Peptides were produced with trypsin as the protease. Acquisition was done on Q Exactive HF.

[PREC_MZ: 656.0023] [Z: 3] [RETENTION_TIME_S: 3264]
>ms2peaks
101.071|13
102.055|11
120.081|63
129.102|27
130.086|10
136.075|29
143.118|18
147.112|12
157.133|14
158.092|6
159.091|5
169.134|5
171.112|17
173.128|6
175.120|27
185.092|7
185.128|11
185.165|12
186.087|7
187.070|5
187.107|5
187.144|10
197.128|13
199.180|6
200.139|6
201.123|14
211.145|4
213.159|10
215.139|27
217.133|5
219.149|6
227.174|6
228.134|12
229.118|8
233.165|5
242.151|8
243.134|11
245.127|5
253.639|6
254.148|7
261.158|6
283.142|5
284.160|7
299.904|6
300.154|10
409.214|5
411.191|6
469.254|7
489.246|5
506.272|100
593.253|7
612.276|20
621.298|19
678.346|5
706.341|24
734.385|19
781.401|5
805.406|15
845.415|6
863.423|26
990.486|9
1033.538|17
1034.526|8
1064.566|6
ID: N(+0.98)GKYEIVQGLEIDPFSR [95%]
Formula: C88H136N22O29
Theoretical neutral mass: 1964.9844 Da
Error: +0.4 ppm
Share of listed intensity explained: 70%
Bonds covered: 11 of 16
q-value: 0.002
Precursor neutral mass: 1964.985 Da
Residues whose order the peaks leave open: N1-E5, F15-S16
Interpreted peaks: {"101.071": "imm Q", "102.055": "imm E", "120.081": "imm F", "136.075": "imm Y", "143.118": "GL-CO internal", "158.092": "y1-NH3", "171.112": "GL internal", "175.120": "y1", "185.165": "IV-CO internal", "186.087": "QG internal", "200.139": "VQ-CO internal", "201.123": "ID-CO internal", "213.159": "IV internal", "215.139": "EI-CO internal", "228.134": "VQ internal", "229.118": "ID internal", "243.134": "EI internal", "245.127": "y2-NH3", "253.639": "y4(2+)", "283.142": "b3-H2O", "300.154": "GLE internal", "409.214": "y3", "489.246": "y4-NH3", "506.272": "y4", "593.253": "b5", "621.298": "y5", "678.346": "a6", "706.341": "b6", "734.385": "y6", "805.406": "b7", "845.415": "y7-H2O", "863.423": "y7", "990.486": "b9", "1033.538": "y9"}